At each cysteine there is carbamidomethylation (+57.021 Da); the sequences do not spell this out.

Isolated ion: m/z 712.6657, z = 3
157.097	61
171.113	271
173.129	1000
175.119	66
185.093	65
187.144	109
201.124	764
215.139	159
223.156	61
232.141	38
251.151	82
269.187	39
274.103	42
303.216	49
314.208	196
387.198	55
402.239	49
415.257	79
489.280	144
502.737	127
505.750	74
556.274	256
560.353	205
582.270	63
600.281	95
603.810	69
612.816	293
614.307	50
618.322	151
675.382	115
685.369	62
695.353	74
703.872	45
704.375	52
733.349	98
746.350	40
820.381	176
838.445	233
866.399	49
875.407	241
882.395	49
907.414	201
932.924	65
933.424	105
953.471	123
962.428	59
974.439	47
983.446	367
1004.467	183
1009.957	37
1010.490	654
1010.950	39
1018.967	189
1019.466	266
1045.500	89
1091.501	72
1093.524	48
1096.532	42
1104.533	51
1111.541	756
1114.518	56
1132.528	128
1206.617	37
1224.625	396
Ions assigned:
| m/z | ion |
|---|---|
| 171.113 | b2+ |
| 175.119 | y1+ |
| 232.141 | y2+ |
| 274.103 | ESG internal |
| 489.280 | y5+ |
| 502.737 | y10++ |
| 618.322 | y6+ |
| 733.349 | y7+ |
| 820.381 | y8+ |
| 866.399 | y16-H2O++ |
| 875.407 | y16++ |
| 907.414 | y9+ |
| 932.924 | y17++ |
| 933.424 | y17++ M+1 |
| 974.439 | y18-H2O++ |
| 983.446 | y18++ |
| 1004.467 | y10+ |
| 1009.957 | y19-H2O++ |
| 1018.967 | y19++ |
| 1019.466 | y19++ M+1 |
| 1045.500 | b9+ |
| 1091.501 | y11+ |
| 1104.533 | a10+ |
| 1114.518 | b10-H2O+ |
| 1132.528 | b10+ |
Putative IDs:
- VATDERPFESPSSDESGLGR: high, 99%
Modified residues: none | Formula: C88H138N26O36 | Share of listed intensity explained: 33% | Bond coverage: 13 of 19 | Protein: Major facilitator superfamily (MFS) profile domain-containing protein (101738278, A0A8R2AUR7) | Protein positions: 5-24 | Organism: Bombyx mori | Measured neutral mass: 2134.975 Da

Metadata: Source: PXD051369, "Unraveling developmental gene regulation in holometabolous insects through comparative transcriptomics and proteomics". Sample: Bombyx mori. Experimental condition: material: whole animal; time: pupa, day 3 post-pupation; stage: pupa. enzyme=trypsin. The mass spectrometer used was Orbitrap Exploris 480, with HCD as the fragmentation method.